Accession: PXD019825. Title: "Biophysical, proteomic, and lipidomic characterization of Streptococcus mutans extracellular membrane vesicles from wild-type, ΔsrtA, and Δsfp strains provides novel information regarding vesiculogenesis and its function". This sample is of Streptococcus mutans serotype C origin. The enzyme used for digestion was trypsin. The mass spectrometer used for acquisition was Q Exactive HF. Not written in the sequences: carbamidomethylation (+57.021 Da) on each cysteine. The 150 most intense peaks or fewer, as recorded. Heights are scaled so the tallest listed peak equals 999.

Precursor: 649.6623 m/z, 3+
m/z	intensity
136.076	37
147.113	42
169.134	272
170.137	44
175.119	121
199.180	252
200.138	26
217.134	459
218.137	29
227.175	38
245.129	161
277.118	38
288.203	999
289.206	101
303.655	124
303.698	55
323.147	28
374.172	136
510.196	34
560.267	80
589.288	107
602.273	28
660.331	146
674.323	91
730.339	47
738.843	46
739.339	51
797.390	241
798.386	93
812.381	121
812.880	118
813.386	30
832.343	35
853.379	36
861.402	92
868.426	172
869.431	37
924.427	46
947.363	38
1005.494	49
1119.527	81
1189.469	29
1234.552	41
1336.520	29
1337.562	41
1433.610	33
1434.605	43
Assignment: LLPFELDNHAHAGEDIR
Certainty: 99%
Mods: none
Elemental formula: C86H131N25O27
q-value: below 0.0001
Protein match: Aspartate--tRNA(Asp/Asn) ligase (aspS1, Q8DSG3)
Neutral mass: 1945.965 Da
Order not shown by the fragments: G13-D15
Peak identities: 175.12 y1; 199.18 a2; 217.13 int(PF-CO); 218.14 int(PF-CO) isotope; 227.18 b2; 245.13 int(PF); 277.12 int(FE); 288.20 y2; 289.21 y2 isotope; 323.15 int(NHA); 374.17 int(PFE); 560.27 y10 2+; 589.29 y5; 660.33 y6; 674.32 y12 2+; 730.34 y13-NH3 2+; 738.84 y13 2+; 739.34 y13 2+ isotope; 797.39 y7; 812.38 y14 2+; 812.88 y14 2+ isotope; 813.39 y14 2+ 2nd isotope; 868.43 y8; 869.43 y8 isotope; 1005.49 y9; 1119.53 y10; 1234.55 y11